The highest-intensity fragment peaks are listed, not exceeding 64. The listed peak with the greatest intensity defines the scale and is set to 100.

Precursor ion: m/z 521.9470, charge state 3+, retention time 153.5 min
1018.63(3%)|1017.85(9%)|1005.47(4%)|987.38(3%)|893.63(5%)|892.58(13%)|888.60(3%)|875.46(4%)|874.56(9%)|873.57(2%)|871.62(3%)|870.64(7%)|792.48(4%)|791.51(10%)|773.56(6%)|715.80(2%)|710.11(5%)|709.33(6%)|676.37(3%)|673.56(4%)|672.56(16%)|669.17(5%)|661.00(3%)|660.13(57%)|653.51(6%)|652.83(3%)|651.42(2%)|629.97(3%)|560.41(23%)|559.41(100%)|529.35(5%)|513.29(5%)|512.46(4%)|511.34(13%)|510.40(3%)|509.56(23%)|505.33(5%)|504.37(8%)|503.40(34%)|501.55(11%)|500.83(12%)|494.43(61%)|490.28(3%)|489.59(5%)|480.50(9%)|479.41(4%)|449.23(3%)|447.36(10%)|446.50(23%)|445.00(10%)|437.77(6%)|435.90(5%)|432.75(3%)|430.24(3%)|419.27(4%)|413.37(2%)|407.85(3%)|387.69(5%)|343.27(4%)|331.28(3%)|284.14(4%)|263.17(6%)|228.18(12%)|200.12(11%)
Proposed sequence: (cam)-AVDSVFDTILDALK - leaning, 70%
Measured neutral mass: 1562.819 Da
Explained peaks:
1018.63(3%) = ?|1017.85(9%) = ?|1005.47(4%) = b9|987.38(3%) = ?|893.63(5%) = b8 isotope|892.58(13%) = b8|888.60(3%) = y8|875.46(4%) = b8-H2O isotope|874.56(9%) = b8-H2O|873.57(2%) = ?|871.62(3%) = ?|870.64(7%) = ?|792.48(4%) = b7 isotope|791.51(10%) = b7|773.56(6%) = ?|715.80(2%) = ?|710.11(5%) = ?|709.33(6%) = ?|676.37(3%) = b6|673.56(4%) = y6 isotope|672.56(16%) = y6|669.17(5%) = y12++|661.00(3%) = ?|660.13(57%) = y12-H2O++|653.51(6%) = ?|652.83(3%) = ?|651.42(2%) = ?|629.97(3%) = ?|560.41(23%) = y5 isotope|559.41(100%) = y5|529.35(5%) = b5|513.29(5%) = ?|512.46(4%) = b5-H2O isotope|511.34(13%) = b5-H2O|510.40(3%) = ?|509.56(23%) = y9-H2O++|505.33(5%) = ?|504.37(8%) = ?|503.40(34%) = b9++|501.55(11%) = ?|500.83(12%) = ?|494.43(61%) = b9-H2O++|490.28(3%) = ?|489.59(5%) = ?|480.50(9%) = ?|479.41(4%) = ?|449.23(3%) = ?|447.36(10%) = ?|446.50(23%) = y4|445.00(10%) = y8++|437.77(6%) = ?|435.90(5%) = ?|432.75(3%) = ?|430.24(3%) = b4|419.27(4%) = ?|413.37(2%) = ?|407.85(3%) = ?|387.69(5%) = ?|343.27(4%) = b3|331.28(3%) = y3|284.14(4%) = ?|263.17(6%) = ?|228.18(12%) = b2|200.12(11%) = a2

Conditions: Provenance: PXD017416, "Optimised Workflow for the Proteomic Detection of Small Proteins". This sample is of Bacillus subtilis subsp. subtilis str. 168 origin. Sample details: strain: 168 trp+; material: cells; extract: Lys-C digest; method: LTQ Orbitrap Elite, CID. MS2 fragmentation method: CID. The fragment scans are low resolution (about ±0.5 m/z).